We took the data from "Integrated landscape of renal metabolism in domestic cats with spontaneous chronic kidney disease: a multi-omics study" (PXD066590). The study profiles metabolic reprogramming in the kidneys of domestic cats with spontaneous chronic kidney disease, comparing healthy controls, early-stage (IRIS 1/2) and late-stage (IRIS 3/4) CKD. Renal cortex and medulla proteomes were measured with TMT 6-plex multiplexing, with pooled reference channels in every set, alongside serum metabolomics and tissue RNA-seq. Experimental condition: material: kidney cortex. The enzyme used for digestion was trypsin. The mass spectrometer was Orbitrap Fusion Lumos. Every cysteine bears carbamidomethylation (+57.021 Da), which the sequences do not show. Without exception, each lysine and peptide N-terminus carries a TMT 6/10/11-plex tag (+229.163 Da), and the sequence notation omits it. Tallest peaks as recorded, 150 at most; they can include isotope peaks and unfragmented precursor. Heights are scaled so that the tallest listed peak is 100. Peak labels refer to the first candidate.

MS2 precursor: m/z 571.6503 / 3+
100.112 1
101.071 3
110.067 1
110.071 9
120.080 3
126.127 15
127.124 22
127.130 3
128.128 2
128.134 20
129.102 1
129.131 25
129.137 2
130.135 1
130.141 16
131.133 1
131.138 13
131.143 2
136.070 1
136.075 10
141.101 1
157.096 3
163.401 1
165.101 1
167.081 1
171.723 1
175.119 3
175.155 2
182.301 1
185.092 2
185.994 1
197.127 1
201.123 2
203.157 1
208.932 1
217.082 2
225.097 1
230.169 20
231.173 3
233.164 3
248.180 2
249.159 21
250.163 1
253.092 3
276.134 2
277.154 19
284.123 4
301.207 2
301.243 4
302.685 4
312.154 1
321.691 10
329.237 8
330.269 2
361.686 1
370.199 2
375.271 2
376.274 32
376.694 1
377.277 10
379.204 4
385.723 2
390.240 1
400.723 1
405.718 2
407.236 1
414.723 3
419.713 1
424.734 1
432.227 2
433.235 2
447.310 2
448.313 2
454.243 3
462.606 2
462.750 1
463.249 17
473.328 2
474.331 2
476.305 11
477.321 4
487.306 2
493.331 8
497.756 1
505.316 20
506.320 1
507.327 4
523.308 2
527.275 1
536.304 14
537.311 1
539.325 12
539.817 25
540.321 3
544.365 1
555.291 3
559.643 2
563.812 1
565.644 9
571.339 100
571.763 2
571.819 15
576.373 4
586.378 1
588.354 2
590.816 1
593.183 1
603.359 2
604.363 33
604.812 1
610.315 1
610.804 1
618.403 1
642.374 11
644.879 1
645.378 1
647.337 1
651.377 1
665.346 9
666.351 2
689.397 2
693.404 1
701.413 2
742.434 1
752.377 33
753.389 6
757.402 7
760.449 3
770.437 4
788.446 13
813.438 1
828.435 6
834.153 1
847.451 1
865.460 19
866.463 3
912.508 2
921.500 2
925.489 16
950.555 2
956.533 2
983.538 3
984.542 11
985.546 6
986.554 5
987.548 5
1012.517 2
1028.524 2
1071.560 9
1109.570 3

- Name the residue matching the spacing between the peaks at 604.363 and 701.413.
  The spacing of 97.050 matches proline (P), whose residue mass is 97.053.

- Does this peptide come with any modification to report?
  The answer is no.

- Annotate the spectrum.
  376.274 is y(1); 505.316 is y(2); 642.374 is y(3); 321.691 is y(3)^2+; 757.402 is y(4); 379.204 is y(4)^2+; 828.435 is y(5); 414.723 is y(5)^2+; 925.489 is y(6); 463.249 is y(6)^2+; 1012.517 is y(7); 1109.570 is y(8); 555.291 is y(8)^2+; 329.237 is b(1); 476.305 is b(2); 604.363 is b(3); 701.413 is b(4); 788.446 is b(5); 956.533 is b(7); 1071.560 is b(8); 604.812 is b(9)^2+; 487.306 is y(2)-18; 370.199 is y(4)-18^2+; 405.718 is y(5)-18^2+; 454.243 is y(6)-18^2+; 497.756 is y(7)-18^2+; 610.315 is y(9)-18^2+; 610.804 is y(9)-17^2+; 770.437 is b(5)-18; 301.243 is a(1); 576.373 is a(3); 760.449 is a(5); 565.644 is p-18^3+; 157.096 is int PS-28; 167.081 is int PS-18; 185.092 is int PS; 225.097 is int DH-28; 253.092 is int DH; 276.134 is int FQ; 284.123 is int PAD; 101.071 is imm(Q); 110.071 is imm(H); 120.080 is imm(F); 230.169 is tag ion; 126.127 is tag reporter; 127.124 is tag reporter; 127.130 is tag reporter; 128.128 is tag reporter; 128.134 is tag reporter; 129.131 is tag reporter; 129.137 is tag reporter; 130.135 is tag reporter; 130.141 is tag reporter; 131.133 is tag reporter; 131.138 is tag reporter; 131.143 is tag reporter; 231.173 is tag ion iso1; 377.277 is y(1) iso1; 506.320 is y(2) iso1

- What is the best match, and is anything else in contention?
  VFQPSPADHEK [confident]

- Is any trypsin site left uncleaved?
  None present.